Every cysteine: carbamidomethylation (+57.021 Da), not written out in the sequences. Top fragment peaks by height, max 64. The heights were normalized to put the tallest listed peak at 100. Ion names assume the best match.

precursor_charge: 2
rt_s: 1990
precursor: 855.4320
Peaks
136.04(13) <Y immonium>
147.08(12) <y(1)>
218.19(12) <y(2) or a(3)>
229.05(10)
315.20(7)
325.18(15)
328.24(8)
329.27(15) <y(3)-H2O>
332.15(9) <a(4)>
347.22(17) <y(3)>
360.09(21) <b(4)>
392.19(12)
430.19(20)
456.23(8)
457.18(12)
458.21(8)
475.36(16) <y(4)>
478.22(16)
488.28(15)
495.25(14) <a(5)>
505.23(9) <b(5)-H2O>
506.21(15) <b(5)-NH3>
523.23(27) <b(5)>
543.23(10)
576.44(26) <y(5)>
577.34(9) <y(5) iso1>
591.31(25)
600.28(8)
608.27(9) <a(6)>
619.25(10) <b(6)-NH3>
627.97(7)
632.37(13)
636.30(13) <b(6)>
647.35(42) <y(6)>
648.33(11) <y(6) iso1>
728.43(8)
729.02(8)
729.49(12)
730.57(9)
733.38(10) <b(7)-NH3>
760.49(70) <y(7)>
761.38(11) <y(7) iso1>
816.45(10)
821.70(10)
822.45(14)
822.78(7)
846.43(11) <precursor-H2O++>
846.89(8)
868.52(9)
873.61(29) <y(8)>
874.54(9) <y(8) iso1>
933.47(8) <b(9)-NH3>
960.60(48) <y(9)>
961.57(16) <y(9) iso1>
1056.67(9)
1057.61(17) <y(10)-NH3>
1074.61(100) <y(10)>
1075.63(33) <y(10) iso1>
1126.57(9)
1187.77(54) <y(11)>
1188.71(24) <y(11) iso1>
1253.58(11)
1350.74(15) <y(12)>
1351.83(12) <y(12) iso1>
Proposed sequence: MGGNYLNSIIATQEAK
Confidence: 99%
Elemental formula: C73H120N20O25S
Monoisotopic mass: 1708.8454 Da
Precursor error: +2.4 ppm
Protein match: Branched-chain-amino-acid aminotransferase (ilvE, A9A316)
Position in protein: 158-173
Observed mass: 1708.849 Da
Residues whose order the peaks leave open: M1-N4, E14-A15

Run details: The analysed material came from Nitrosopumilus maritimus SCM1. Sample conditions: strain: SCM1; material: whole cells; medium: trace metal clean medium with 1 mM ammonia. The digesting enzyme was trypsin. For these measurements the instrument was Orbitrap Fusion. Low-resolution MS/MS; allow 0.5 m/z on fragment masses.